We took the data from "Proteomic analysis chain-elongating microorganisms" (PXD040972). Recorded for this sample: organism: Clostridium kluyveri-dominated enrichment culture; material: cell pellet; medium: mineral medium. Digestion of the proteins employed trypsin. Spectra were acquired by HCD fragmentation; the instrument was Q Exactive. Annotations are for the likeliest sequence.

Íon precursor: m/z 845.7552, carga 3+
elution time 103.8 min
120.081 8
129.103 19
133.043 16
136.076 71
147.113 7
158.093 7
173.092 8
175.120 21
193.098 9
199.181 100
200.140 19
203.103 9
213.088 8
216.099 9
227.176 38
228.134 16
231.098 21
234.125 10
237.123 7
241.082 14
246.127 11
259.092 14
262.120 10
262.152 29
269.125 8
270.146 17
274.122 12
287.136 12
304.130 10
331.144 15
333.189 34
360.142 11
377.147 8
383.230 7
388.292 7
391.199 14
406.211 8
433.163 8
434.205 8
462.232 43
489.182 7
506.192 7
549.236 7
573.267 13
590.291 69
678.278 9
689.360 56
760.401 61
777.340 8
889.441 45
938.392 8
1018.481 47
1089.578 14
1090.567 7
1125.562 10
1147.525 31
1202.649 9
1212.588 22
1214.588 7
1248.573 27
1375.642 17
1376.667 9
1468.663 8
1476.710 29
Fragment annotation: 120.081 is imm. F, 129.103 is y1-H2O, 133.043 is imm. C(cam), 136.076 is imm. Y, 147.113 is y1, 199.181 is a2, 227.176 is b2, 331.144 is internal-LC(cam)G, 383.230 is b4-H2O, 388.292 is y3, 1125.562 is y9, 1212.588 is y10, 1476.710 is y12
Likeliest peptide: IISSLC(cam)GTNITYSSNFMEELKK, fairly high, 90%
Modifications: carbamidomethylation on C6
Chemical formula: C110H179N27O37S2
Calculated monoisotopic mass: 2534.2397 Da
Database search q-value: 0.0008
Order not shown by the fragments: S3-I10, T11-Y12, S14-E19, L20-K21